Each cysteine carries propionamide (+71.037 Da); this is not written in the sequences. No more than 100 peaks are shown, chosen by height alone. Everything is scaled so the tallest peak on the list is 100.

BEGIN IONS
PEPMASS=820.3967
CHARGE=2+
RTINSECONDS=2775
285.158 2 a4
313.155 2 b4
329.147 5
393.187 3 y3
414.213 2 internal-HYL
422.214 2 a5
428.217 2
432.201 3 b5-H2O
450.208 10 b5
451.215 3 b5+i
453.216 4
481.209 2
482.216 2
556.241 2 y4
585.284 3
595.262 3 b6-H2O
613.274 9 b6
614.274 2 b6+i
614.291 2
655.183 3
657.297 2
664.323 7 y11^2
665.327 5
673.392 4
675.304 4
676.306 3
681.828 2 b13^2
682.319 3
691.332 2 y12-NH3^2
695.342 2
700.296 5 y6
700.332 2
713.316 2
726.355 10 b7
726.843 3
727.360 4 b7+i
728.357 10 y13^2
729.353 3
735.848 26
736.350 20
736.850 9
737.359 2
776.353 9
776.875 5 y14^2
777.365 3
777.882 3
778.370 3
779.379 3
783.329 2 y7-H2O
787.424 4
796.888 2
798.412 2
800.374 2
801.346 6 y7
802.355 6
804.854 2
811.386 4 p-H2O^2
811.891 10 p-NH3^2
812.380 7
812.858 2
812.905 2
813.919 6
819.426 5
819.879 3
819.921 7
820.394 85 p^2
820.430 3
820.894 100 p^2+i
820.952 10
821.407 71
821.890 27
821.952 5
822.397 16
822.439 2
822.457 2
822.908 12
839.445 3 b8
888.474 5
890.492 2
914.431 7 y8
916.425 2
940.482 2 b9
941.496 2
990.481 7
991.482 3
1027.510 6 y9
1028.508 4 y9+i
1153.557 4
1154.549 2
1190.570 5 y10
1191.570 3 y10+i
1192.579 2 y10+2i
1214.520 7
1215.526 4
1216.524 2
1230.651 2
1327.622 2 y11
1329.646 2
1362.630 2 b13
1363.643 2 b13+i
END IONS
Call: SPGAHYLLTGSYDMK - high, 99%
Mods: none
Chemical formula: C73H110N18O23S
Calculated mass: 1638.7712 Da
Precursor error: +4.7 ppm
Share of listed intensity explained: 47%
Bond coverage: 11 of 14
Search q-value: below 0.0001
Source protein: WD repeat-containing protein 47 (WDR47, O94967)
Residues: 851-865
Taxon: Homo sapiens
Neutral mass: 1638.779 Da

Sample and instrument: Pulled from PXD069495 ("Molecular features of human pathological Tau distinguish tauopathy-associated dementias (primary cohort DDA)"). The sample comes from Homo sapiens. The sample: material: cerebral cortex; clinical group: chronic traumatic encephalopathy; extract: sarkosyl-insoluble fraction. Digest: trypsin. The instrument was timsTOF Pro.